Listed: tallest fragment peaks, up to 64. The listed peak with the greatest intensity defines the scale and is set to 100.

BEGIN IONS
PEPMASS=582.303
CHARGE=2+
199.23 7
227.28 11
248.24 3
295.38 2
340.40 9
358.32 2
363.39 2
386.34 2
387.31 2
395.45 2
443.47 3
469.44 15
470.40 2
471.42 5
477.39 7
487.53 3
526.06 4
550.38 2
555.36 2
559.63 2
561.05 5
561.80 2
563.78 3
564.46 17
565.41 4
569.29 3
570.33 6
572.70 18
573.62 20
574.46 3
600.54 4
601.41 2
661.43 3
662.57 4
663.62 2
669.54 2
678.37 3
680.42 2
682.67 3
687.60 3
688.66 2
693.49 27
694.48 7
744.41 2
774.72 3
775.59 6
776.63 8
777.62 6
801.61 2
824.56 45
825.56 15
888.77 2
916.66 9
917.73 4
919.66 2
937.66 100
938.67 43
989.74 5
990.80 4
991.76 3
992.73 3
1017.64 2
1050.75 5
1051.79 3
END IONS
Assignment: ILLMESGGDTK (confidence 0.99)
Calculated monoisotopic mass: 1162.5904 Da
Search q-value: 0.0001
Observed mass: 1162.591 Da
Assigned peaks: b2 227.28; y2 248.24; b3 340.40; y3 363.39; a4 443.47; y9 2+ 469.44; b4 471.42; y5 477.39; y6 564.46; y6 13C 565.41; precursor-H2O 2+ 573.62; b5 600.54; b6-H2O 669.54; b6 687.60; y7 693.49; y7 13C 694.48; b8 801.61; y8 824.56; y8 13C 825.56; b9 916.66; b9 13C 917.73; y9-H2O 919.66; y9 937.66; y9 13C 938.67; b10 1017.64; y10 1050.75; y10 13C 1051.79

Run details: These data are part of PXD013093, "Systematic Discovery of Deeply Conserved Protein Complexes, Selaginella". The sample was prepared from Selaginella moellendorffii. Sample conditions: run type: fraction series; material: green tissue; extract: native protein extract, size exclusion chromatography; fraction: SEC fraction 20. Cleavage enzyme: trypsin. Source instrument: Orbitrap Fusion Lumos. Fragments were measured at unit resolution, so match them within 0.5 m/z.